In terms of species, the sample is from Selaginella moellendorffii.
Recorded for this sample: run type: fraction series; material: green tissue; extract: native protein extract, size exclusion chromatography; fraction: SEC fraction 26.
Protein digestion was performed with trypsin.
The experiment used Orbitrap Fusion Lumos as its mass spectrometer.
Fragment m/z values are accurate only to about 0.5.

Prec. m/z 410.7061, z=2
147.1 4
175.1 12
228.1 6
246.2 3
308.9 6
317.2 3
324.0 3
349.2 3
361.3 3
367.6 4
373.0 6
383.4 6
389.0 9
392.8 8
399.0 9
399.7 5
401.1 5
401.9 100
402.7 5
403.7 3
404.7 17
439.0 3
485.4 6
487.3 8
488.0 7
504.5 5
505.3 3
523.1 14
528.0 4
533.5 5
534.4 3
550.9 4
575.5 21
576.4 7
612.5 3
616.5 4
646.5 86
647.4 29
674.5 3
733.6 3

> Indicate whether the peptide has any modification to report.
No.

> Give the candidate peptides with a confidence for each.
SSAADLEK
Reliability: 0.99

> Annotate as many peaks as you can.
ion	m/z
b2	175.1
b3-H2O	228.1
b3	246.2
b4	317.2
y3	389.0
parent-H2O++	401.9
y4-NH3	487.3
y4	504.5
y5	575.5
y5 iso1	576.4
y6	646.5
y6 iso1	647.4
b7	674.5

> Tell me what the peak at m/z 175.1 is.
The signal at m/z 175.1 corresponds to b2, namely the first 2 residues (SS), charge 1+.

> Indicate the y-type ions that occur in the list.
y3, y4, y5 and y6.

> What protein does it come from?
5-methyltetrahydropteroyltriglutamate--homocysteine S-methyltransferase (SELMODRAFT_171028, D8RFL9), residues 29 to 36; number of other genes with the same peptide: 1.